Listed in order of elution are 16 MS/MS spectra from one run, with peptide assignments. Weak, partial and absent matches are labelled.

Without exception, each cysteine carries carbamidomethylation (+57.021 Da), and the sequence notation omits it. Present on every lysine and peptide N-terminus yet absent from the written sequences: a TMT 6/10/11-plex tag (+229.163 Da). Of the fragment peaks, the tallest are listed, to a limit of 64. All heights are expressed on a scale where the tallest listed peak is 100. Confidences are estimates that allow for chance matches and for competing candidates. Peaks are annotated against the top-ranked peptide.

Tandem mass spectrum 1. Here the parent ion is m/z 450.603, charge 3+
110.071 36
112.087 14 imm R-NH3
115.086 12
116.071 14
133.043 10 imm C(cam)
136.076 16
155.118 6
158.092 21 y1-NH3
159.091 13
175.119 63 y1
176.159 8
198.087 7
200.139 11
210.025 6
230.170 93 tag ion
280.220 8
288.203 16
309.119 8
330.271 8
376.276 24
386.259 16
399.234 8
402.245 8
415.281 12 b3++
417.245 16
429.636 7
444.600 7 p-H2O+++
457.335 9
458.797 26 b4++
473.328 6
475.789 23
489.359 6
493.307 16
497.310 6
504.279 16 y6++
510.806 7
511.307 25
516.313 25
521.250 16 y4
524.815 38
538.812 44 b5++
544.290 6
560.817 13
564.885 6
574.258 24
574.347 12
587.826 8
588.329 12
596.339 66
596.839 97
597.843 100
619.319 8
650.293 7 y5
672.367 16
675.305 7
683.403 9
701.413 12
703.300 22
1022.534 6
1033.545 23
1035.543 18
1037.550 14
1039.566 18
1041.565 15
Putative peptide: LKESCVR [0.99]
Elemental formula: C52[13C]8H106N14[15N]2O16S | Monoisotopic mass: 1348.7903 Da | Taxon: Mus musculus | Observed mass: 1348.787 Da | Residues whose order the peaks leave open: none

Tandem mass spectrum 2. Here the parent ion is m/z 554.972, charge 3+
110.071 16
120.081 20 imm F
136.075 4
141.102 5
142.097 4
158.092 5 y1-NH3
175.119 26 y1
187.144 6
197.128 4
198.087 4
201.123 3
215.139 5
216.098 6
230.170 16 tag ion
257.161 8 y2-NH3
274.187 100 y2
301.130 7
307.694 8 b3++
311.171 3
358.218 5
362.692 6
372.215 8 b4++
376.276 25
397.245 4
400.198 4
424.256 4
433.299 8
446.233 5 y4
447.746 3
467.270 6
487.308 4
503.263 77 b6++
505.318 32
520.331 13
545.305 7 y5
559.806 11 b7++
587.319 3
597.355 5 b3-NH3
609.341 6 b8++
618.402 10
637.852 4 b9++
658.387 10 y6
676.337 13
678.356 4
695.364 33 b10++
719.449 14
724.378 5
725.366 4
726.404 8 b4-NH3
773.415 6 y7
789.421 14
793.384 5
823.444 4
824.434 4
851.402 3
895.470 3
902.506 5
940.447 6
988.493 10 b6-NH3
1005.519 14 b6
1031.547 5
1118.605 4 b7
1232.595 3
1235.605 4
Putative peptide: LRDEFDIVGDVR [0.99]
Elemental formula: C70[13C]4H120N19[15N]O23 | Monoisotopic mass: 1661.8940 Da | Taxon: Mus musculus | Observed mass: 1661.894 Da | Residues whose order the peaks leave open: L1-D3

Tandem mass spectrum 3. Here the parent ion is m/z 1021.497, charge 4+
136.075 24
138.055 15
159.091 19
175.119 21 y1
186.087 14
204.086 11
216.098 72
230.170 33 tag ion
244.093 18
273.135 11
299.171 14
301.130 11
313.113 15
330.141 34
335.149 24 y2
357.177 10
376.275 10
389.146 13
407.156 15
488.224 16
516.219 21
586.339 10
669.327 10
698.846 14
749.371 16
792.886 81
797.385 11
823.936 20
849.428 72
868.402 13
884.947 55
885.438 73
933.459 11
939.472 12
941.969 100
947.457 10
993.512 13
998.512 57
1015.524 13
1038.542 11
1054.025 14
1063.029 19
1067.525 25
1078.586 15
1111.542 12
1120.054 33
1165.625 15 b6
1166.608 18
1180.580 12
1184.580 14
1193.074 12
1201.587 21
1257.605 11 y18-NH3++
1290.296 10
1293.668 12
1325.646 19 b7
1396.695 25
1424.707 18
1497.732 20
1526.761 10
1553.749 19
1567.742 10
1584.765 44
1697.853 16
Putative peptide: TETCSKCGVAFTQILENCIESSQCEKCR [0.60]
Observed mass: 4081.959 Da

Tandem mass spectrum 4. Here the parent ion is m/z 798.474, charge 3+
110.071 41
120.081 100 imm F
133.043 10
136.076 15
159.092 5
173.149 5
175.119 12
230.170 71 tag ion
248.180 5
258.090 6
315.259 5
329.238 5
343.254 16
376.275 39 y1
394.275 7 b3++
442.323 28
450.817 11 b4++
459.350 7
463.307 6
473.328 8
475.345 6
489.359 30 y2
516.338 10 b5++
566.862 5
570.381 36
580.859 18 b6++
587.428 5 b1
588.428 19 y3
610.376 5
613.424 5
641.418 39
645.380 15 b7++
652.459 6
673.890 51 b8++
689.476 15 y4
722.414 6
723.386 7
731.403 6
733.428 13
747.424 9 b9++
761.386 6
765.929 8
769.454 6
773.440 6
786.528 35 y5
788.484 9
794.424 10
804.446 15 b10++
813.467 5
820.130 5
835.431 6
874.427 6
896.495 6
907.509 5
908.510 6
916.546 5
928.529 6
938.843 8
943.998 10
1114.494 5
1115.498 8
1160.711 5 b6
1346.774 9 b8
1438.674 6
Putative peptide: KVTLMEEGFNPTVIK [0.99]
Elemental formula: C101[13C]12H188N21[15N]3O29S | Monoisotopic mass: 2392.4008 Da | Taxon: Mus musculus | Observed mass: 2392.400 Da | Residues whose order the peaks leave open: V2-T3

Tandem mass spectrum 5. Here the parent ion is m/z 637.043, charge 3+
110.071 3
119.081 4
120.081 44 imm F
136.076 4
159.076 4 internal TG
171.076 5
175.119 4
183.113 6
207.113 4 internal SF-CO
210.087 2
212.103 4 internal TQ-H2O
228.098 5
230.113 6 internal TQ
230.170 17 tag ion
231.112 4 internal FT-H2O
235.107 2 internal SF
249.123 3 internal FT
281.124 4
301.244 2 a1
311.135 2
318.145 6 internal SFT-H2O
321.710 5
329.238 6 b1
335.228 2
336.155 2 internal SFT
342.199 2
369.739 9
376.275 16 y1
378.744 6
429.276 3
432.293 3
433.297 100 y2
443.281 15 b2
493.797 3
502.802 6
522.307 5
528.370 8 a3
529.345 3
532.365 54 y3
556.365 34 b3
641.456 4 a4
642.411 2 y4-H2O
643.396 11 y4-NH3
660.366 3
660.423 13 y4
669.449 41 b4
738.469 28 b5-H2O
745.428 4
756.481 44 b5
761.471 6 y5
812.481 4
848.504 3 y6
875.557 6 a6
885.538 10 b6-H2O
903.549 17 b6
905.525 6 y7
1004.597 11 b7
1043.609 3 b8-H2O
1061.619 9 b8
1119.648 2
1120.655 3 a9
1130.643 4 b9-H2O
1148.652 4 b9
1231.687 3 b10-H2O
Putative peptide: VNLLSFTGSTQVGK [0.99]
Elemental formula: C80[13C]8H147N19[15N]2O25 | Monoisotopic mass: 1908.1086 Da | Taxon: Mus musculus | Observed mass: 1908.107 Da | Residues whose order the peaks leave open: none

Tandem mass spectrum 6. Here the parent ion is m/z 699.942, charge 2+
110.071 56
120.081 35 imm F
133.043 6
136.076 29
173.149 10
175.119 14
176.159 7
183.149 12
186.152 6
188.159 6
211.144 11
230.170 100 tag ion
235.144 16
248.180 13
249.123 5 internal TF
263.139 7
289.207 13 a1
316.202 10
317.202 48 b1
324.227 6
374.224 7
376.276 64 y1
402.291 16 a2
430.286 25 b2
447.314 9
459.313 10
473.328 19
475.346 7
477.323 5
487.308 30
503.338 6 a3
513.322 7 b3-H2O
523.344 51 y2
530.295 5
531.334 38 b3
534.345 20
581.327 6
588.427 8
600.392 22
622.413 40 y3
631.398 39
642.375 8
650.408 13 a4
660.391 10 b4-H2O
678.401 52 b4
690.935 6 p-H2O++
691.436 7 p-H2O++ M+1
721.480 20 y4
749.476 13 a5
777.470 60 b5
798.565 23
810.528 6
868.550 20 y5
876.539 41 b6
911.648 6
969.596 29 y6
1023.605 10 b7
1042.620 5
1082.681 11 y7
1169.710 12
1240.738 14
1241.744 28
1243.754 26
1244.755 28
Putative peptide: SITFVVFK [0.99]
Elemental formula: C63[13C]8H113N11[15N]2O15 | Monoisotopic mass: 1397.8688 Da | Taxon: Mus musculus | Observed mass: 1397.869 Da | Residues whose order the peaks leave open: none

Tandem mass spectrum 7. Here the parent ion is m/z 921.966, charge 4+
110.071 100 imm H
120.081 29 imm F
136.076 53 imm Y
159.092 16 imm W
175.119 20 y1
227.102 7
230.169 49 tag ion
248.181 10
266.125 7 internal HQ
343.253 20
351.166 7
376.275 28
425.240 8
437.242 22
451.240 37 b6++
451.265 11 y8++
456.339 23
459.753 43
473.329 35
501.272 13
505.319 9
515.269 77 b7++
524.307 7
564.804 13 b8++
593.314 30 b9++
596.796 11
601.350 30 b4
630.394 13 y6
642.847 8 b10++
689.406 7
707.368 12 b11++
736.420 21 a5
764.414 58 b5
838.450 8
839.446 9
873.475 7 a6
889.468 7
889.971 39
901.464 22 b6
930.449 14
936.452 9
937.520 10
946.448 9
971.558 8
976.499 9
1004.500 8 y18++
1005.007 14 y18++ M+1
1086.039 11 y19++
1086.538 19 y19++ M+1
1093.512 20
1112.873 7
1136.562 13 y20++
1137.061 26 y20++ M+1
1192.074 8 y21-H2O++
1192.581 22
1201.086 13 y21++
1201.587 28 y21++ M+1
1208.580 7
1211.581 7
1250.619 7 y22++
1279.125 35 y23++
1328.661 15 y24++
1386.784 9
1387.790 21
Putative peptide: SQVGYHQVGVETYGGGIWSTWFDRDLTLAGR [0.90]
Elemental formula: C164[13C]4H247N44[15N]O49 | Monoisotopic mass: 3683.8324 Da | Observed mass: 3683.835 Da | Residues whose order the peaks leave open: S1-G4, G14-D23, R24-D25, L26-G30

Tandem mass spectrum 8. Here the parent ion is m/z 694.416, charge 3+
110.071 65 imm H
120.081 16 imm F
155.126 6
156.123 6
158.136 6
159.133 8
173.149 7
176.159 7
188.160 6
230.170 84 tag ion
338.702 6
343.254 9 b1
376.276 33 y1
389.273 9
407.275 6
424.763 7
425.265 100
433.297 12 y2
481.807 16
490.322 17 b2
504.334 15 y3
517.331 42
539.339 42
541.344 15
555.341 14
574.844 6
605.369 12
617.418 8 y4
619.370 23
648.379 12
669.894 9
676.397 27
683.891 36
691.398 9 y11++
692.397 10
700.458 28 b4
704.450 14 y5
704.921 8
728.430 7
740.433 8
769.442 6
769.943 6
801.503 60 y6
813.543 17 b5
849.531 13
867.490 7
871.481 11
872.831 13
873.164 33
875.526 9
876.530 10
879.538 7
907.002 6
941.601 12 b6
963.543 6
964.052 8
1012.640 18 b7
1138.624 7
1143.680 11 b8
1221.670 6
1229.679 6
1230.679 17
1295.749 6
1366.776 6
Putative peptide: LFPLIQAMHPSLAGK [0.99]
Elemental formula: C92[13C]8H163N21[15N]2O22S | Monoisotopic mass: 2080.2273 Da | Taxon: Mus musculus | Observed mass: 2080.226 Da | Residues whose order the peaks leave open: P3-L4

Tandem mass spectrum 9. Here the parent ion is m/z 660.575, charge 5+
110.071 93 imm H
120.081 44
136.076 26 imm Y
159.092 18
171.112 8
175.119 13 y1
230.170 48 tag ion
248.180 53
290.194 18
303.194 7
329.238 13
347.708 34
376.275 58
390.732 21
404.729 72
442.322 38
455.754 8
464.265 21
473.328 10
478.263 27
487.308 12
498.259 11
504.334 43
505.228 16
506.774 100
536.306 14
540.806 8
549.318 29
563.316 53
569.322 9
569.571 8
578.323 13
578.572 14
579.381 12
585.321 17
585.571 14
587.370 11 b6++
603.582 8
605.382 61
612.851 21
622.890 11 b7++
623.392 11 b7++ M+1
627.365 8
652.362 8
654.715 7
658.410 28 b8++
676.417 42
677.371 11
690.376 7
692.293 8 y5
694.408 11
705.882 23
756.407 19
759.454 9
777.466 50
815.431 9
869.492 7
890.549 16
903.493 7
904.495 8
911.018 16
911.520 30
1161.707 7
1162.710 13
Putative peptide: YQKPVVAAIQGVALGGGLELALGCHYR [0.60]
Observed mass: 3297.839 Da

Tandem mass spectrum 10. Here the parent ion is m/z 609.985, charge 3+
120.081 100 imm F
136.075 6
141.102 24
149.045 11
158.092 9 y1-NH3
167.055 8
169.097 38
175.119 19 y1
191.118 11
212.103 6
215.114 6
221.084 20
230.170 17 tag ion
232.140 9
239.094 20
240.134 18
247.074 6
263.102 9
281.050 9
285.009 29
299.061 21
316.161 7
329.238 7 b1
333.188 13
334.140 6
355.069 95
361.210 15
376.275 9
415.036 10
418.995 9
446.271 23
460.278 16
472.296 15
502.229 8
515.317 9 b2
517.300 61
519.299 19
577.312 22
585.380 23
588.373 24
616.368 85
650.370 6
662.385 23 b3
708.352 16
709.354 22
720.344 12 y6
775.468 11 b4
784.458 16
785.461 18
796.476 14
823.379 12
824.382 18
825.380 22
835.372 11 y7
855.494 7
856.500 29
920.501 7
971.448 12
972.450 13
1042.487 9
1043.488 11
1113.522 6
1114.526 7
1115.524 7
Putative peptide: VWFLAFDGCNLTR [0.99]
Elemental formula: C82[13C]4H127N20[15N]O21S | Monoisotopic mass: 1826.9341 Da | Observed mass: 1826.933 Da | Residues whose order the peaks leave open: A5-F6, G8-T12
Likely co-fragmented peptide: MVGVPAAFDMMLTGR (3+), giving y2 232.140, y3 333.188, y4 446.271, b2 460.278, b3 517.300, y5 577.312, b4 616.368, y6 708.352, b6 784.458, y7 823.379, b7 855.494

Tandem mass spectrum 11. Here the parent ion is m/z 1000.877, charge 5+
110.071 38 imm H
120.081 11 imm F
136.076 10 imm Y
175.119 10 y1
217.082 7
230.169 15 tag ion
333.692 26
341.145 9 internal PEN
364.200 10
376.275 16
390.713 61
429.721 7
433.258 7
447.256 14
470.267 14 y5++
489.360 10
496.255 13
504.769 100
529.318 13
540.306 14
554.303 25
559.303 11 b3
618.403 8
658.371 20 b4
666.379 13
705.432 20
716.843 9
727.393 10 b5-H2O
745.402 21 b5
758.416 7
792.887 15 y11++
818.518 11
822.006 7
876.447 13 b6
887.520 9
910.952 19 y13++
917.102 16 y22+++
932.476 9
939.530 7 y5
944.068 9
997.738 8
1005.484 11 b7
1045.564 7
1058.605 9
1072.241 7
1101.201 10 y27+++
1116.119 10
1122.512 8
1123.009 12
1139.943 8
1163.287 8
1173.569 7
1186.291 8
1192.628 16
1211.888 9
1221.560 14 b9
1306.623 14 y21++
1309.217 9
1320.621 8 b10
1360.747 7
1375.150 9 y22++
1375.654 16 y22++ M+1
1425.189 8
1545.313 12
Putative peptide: SQNVSMESEVYDTPENIVHGSGSQLFDHVAECLGDFMEKR [0.90]
Elemental formula: C208[13C]8H333N55[15N]2O73S3 | Monoisotopic mass: 4999.3468 Da | Taxon: Mus musculus | Observed mass: 4999.349 Da | Residues whose order the peaks leave open: S1-N3, S8-E9, Y11-T13, P14-V18, G20-D27, H28-V29, A30-D35, F36-K39

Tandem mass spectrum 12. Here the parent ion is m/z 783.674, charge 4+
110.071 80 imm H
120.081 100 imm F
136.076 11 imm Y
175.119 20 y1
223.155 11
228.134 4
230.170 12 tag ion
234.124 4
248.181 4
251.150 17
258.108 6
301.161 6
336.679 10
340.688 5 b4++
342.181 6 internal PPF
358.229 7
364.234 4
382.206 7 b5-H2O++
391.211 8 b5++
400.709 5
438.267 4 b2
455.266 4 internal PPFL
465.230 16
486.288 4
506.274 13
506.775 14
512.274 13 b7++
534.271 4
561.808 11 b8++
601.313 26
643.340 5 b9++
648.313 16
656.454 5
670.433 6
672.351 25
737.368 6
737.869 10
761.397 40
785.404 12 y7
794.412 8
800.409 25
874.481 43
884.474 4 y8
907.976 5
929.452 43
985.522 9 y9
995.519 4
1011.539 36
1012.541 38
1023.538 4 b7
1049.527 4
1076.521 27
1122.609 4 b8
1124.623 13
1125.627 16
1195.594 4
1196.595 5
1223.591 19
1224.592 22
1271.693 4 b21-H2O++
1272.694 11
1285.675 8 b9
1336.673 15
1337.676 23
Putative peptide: AHQNTLEVYPPFLFFLTVGGVYHPR [0.90]
Elemental formula: C148[13C]4H220N35[15N]O36 | Monoisotopic mass: 3130.6596 Da | Taxon: Mus musculus | Observed mass: 3130.667 Da | Residues whose order the peaks leave open: A1-H2, Q3-N4, L6-E7, P10-L16, G19-P24

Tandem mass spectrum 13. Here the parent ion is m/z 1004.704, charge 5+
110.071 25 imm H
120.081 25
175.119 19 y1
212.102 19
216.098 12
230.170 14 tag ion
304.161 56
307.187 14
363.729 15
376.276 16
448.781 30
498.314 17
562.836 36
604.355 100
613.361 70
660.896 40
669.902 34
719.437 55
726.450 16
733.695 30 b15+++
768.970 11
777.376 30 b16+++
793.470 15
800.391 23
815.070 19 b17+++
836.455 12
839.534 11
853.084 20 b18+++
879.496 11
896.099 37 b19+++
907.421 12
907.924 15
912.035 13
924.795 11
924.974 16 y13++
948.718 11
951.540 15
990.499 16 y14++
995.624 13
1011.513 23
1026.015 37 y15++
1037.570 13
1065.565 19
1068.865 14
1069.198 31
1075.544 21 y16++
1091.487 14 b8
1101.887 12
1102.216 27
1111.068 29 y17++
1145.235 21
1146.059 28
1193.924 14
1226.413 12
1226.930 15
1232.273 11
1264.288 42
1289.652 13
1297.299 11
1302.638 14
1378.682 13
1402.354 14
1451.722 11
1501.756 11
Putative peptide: GQDMETEAHQNKLEEMINELAVAMTAVKHEQEYMEVR [0.90]
Elemental formula: C205[13C]12H351N54[15N]3O70S4 | Monoisotopic mass: 5018.4855 Da | Taxon: Mus musculus | Observed mass: 5018.484 Da | Residues whose order the peaks leave open: G1-A8, H9-E15, T25-V36

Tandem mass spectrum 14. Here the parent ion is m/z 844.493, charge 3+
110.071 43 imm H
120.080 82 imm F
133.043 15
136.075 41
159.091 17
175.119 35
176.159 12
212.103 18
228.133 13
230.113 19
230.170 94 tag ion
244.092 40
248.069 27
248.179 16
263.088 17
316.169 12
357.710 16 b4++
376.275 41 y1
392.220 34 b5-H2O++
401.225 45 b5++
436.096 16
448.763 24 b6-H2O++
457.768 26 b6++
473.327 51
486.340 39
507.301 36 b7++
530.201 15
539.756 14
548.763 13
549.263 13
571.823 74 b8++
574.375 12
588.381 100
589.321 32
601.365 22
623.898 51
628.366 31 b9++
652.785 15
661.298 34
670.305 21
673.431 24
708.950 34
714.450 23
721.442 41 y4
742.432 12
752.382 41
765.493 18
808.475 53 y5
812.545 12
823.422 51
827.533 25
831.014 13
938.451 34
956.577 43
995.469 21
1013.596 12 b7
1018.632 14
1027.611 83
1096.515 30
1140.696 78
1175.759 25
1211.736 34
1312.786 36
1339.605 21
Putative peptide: FLSHSLVELLNQISPTFK [0.99]
Elemental formula: C113[13C]8H193N25[15N]2O31 | Monoisotopic mass: 2530.4565 Da | Taxon: Mus musculus | Observed mass: 2530.457 Da | Residues whose order the peaks leave open: F1-H4, L10-I13, P15-F17

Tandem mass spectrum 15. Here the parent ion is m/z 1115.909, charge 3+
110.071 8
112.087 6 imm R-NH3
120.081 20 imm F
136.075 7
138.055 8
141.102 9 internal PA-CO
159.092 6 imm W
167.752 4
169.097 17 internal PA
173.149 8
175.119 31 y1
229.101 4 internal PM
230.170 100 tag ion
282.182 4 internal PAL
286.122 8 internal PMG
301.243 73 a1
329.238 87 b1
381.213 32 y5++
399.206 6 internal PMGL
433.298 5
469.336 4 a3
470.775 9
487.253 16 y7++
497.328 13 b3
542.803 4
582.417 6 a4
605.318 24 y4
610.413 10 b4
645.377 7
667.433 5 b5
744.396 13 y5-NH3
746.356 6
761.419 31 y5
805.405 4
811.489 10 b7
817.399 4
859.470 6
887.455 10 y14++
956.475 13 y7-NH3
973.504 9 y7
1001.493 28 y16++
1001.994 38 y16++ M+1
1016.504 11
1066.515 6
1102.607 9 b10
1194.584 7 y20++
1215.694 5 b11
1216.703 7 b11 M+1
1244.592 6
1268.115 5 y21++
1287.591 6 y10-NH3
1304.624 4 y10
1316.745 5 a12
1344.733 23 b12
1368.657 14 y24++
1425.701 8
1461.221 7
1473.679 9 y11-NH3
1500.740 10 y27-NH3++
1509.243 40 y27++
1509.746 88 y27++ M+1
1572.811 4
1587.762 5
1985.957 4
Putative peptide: VPALGGSFSGLEPMGLLWAMEPDRPFWR [0.99]
Elemental formula: C153[13C]4H234N37[15N]O39S2 | Monoisotopic mass: 3344.7041 Da | Observed mass: 3344.705 Da | Residues whose order the peaks leave open: P2-A3, G6-S7, S9-G10, P13-M14, G15-W18, A19-E21, P22-D23, P25-W27

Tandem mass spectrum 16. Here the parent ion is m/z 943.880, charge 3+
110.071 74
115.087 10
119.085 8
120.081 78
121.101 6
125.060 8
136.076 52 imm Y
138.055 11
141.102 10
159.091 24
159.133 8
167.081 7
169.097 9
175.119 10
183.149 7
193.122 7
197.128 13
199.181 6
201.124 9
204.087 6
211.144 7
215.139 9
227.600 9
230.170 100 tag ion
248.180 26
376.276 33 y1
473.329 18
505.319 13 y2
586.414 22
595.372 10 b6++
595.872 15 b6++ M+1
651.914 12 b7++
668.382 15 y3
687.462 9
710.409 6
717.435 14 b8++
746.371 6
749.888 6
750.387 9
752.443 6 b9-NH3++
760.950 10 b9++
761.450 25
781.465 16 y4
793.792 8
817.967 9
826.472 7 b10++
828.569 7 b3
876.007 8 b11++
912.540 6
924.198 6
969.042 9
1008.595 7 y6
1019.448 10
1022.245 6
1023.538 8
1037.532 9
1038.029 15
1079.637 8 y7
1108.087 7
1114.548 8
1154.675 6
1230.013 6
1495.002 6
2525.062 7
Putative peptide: QIKPYTLMSMVANLLYEK [0.99]
Elemental formula: C122[13C]12H220N25[15N]3O33S2 | Monoisotopic mass: 2828.6153 Da | Taxon: Mus musculus | Observed mass: 2828.618 Da | Residues whose order the peaks leave open: Q1-K3, P4-T6, N13-L14

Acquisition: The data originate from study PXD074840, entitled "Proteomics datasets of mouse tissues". Biological source: Mus musculus. The sample: strain: C57BL/6N; sex: male and female mixed in TMT set. The peptides result from digestion with trypsin. Setup: Orbitrap Exploris 240, HCD.